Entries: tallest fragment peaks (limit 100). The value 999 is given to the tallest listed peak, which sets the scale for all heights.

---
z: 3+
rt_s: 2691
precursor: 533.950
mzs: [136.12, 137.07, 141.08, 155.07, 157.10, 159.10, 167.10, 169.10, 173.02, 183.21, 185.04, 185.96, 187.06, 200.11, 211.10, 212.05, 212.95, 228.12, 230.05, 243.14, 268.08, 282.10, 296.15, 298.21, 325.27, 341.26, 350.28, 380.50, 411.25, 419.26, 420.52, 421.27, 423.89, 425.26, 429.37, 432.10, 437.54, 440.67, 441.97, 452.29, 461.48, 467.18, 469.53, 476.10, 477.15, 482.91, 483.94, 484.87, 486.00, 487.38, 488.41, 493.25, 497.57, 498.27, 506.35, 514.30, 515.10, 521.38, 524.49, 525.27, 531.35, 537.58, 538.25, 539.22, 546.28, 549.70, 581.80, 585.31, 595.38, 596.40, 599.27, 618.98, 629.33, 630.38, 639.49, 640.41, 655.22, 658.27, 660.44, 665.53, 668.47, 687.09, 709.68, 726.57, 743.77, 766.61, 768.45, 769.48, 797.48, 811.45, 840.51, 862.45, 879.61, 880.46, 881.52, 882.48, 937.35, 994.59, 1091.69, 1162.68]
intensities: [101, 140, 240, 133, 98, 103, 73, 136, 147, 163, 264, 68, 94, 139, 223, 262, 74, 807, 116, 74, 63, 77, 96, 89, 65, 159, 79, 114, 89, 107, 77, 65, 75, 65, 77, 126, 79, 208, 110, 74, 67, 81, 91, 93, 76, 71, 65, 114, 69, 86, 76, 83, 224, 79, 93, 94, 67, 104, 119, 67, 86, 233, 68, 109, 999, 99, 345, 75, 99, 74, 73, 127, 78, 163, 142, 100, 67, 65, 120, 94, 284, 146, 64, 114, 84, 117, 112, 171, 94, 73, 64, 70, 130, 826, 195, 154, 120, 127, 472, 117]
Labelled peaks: 136.12 immonium Y, 137.07 y1-18, 155.07 y1, 200.11 a2, 228.12 b2, 341.26 b3, 440.67 y8^2, 467.18 b9^2, 514.30 y5-17, 531.35 y5, 546.28 y10^2, 581.80 y11^2, 630.38 y12^2, 668.47 y6, 687.09 y13^2, 743.77 y14^2, 862.45 y8-18, 880.46 y8, 881.52 y8 iso1, 994.59 y9, 1091.69 y10, 1162.68 y11
Rank 1: INLPAPNPDHVGGYK[Label:13C(6)15N(2)]
Assignment confidence: 99%
Could also be: nothing close
Modified residues: a heavy SILAC label on K15
Elemental formula: C66[13C]6H110N18[15N]2O21
Share of listed intensity explained: 42%
Source protein: Electrogenic aspartate/glutamate antiporter SLC25A13, mitochondrial (SLC25A13, Q9UJS0)
Protein positions: 627-641
Observed mass: 1598.828 Da
Residues the ladder does not order: P8-D9, V11-Y14

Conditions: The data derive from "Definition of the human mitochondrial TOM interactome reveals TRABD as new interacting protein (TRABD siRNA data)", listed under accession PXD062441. Derived from Homo sapiens. Recorded for this sample: strain: HEK293 Flp-In T-REx; material: whole cell lysate; medium: SILAC DMEM high glucose with 10% dialyzed FBS; time: 72 h after siRNA transfection; silac mix: TRABD siRNA versus non-targeting siRNA. The proteins were cleaved with trypsin. Instrument: Orbitrap Ascend; fragmentation: HCD. Expect fragment mass errors of up to 0.5 m/z.